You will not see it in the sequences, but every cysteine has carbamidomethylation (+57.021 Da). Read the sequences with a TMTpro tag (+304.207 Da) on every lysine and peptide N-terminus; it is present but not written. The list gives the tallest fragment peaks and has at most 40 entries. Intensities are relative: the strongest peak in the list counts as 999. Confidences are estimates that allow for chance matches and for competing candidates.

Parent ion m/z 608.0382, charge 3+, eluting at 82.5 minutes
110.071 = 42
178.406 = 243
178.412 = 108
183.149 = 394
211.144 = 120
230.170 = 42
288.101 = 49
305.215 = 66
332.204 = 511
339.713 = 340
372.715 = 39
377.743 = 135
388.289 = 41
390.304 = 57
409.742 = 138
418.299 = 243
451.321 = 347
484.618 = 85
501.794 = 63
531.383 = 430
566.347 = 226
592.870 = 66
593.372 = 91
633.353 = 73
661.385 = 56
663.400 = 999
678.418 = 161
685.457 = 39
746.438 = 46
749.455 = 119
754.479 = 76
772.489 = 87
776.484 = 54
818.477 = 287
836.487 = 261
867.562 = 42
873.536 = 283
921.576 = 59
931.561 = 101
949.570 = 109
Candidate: ILM[Oxidation]ASIPLPDK (firm, 99%)
Modified residues: oxidation on M3; Chemical formula: C71[13C]14H146N14[15N]4O22S; Calculated monoisotopic mass: 1821.0931 Da; Explained intensity: 74%; Backbone bonds with an ion: 10 of 10; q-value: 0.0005; Observed mass: 1821.093 Da; Termini: one end was not made by the enzyme
Peaks accounted for:
663.400	y(3)
332.204	y(3)^2+
531.383	b(2)
183.149	int IP-CO
451.321	y(1)
818.477	b(5)-H2O
873.536	y(5)
836.487	b(5)
418.299	b(1)
566.347	y(2)
678.418	b(3)
211.144	int IP
749.455	b(4)
949.570	b(6)
931.561	b(6)-H2O
772.489	b(5)-CH4SO
305.215	intact tag
921.576	a(6)
390.304	a(1)
776.484	y(4)
685.457	b(4)-CH4SO

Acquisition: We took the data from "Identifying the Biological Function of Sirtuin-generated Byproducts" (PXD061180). organism=Homo sapiens. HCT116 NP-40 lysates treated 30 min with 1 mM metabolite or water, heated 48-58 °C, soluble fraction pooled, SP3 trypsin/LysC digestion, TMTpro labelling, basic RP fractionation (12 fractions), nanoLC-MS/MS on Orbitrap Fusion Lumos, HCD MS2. The peptides come from proteins digested with trypsin. The measurements used Orbitrap Fusion Lumos as the mass spectrometer and HCD for fragmentation.